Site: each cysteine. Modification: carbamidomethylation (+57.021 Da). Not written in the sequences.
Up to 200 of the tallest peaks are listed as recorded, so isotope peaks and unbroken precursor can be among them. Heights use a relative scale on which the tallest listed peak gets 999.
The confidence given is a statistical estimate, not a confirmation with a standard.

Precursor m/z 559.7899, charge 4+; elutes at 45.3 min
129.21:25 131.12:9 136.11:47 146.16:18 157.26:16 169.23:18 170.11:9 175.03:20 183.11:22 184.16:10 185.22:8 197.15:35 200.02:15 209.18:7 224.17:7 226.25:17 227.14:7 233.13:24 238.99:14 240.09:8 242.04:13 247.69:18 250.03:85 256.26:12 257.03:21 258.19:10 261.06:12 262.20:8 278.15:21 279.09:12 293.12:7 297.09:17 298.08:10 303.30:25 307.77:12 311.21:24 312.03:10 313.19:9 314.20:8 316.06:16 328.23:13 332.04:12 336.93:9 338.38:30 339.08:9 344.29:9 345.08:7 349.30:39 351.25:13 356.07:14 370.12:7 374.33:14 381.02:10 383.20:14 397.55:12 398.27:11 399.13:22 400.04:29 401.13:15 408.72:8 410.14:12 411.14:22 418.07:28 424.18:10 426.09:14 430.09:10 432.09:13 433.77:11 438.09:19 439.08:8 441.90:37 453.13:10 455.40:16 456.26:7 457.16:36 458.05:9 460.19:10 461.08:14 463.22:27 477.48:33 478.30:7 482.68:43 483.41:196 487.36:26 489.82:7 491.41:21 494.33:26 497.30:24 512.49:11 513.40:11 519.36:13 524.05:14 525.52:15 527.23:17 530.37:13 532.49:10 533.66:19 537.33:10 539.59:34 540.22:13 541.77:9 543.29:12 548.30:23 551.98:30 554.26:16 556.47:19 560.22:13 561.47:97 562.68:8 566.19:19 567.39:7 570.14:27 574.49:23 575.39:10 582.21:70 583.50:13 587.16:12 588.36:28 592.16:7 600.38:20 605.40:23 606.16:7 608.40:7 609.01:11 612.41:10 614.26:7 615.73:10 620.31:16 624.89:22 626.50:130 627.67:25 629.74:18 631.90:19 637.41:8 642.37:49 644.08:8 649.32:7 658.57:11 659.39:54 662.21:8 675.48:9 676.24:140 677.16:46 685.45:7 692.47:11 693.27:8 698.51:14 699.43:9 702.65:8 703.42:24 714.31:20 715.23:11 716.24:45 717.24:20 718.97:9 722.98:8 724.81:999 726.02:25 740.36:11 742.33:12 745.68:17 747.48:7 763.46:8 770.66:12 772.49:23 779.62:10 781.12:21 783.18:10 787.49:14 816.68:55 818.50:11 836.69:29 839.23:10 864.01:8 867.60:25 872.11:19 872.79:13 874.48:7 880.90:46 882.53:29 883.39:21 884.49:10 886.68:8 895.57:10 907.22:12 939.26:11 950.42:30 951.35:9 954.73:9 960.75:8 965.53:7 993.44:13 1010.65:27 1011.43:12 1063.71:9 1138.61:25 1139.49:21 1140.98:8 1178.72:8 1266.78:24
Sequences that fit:
* NYAQQALPVLQQHYAHAQR - very high, 99%
PTMs: none
Molecular formula: C99H150N32O28
Mass error: +0.3 ppm
Matched intensity: 42%
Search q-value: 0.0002
From protein: DUF305 domain-containing protein (BK022_10350, A0A1S1P4X6)
Protein positions: 213-231
Species: Methylorubrum extorquens
Measured neutral mass: 2235.130 Da
Fragment assignments: y12^2+ = 724.81 | y12^3+ = 483.41 | b6 or y11^2+ = 676.24 | y10^2+ = 626.50 | a2 = 250.03 | y5 = 582.21 | y14^2+ = 816.68 | b6-NH3 = 659.39 | immonium Y = 136.11 | b3 = 349.30 | y7 = 882.53 | b5-NH3 = 588.36 | y8 = 1010.65 | y2 = 303.30 | y9 = 1138.61 | b2 = 278.15 | y13^2+ = 781.12 | y9 isotope = 1139.49 | y7 isotope = 883.39

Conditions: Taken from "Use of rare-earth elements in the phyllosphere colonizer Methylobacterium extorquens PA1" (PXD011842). The sample derives from Methylorubrum extorquens PA1. Sample details: strain: PA1; material: bacterial cells. Enzyme: trypsin. Acquisition details: instrument Orbitrap Fusion, fragmentation HCD. Fragments were measured at unit resolution, so match them within 0.5 m/z.